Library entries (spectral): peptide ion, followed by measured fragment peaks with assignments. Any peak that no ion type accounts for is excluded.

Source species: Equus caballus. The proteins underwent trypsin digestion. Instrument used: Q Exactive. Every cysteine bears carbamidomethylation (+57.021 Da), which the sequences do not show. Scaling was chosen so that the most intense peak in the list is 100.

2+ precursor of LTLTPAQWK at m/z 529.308
(101.072; 13) imm Q
(129.103; 15) y1-H2O
(130.087; 8) y1-NH3
(141.102; 6) internal PA-CO
(147.113; 12) y1
(159.092; 7) imm W
(169.097; 10) internal PA
(171.113; 6) internal TP-CO
(187.145; 100) a2
(197.129; 26) b2-H2O
(199.108; 3) internal TP
(200.103; 3) internal AQ
(215.139; 44) b2
(270.144; 3) internal TPA
(297.156; 43) internal PAQ
(298.177; 4) internal TLT-H2O
(310.213; 10) b3-H2O
(315.145; 3) internal QW
(315.174; 11) y5^2
(316.187; 5) internal TLT
(333.193; 20) y2
(398.204; 8) internal TPAQ
(443.240; 7) y3-H2O
(444.223; 13) y3-NH3
(461.252; 8) y3
(483.237; 8) internal PAQW
(532.289; 9) y4
(629.342; 46) y5
(730.391; 14) y6
(944.520; 3) y8
Certainty: 0.99